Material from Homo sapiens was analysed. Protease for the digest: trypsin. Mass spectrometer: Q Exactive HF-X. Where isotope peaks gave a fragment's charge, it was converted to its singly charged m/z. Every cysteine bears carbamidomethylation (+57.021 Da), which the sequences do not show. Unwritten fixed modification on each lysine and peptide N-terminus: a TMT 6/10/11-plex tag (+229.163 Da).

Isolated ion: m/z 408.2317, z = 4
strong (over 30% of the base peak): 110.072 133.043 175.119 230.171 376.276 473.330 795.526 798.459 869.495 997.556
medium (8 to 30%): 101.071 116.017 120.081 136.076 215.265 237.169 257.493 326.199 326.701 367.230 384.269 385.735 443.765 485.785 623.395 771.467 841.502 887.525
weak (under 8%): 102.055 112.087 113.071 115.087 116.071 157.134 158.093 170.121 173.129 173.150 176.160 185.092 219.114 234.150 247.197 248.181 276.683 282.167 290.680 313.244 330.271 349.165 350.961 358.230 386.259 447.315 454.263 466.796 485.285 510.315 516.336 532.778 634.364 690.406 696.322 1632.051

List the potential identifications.
RGHAFAQCPK
Estimated confidence: 99%

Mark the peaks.
whole tag	230.171
y2	473.330
b5	798.459
imm(H)	110.072
b6	869.495
y1	376.276
b7	997.556
imm(C(cam))	133.043
a6	841.502
b4²⁺	326.199
imm(F)	120.081
imm(Q)	101.071
y2²⁺	237.169
b3²⁺	290.680
imm(R-NH3)	112.087
b4-NH3	634.364
b3-NH3²⁺	282.167
internal AF	219.114

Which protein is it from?
Zinc finger CCHC domain-containing protein 3 (ZCCHC3, Q9NUD5), residues 378 to 387.

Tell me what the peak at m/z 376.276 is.
m/z 376.276 = y1; the last residue (K), charge 1+.

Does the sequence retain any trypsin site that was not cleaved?
1, namely after R1.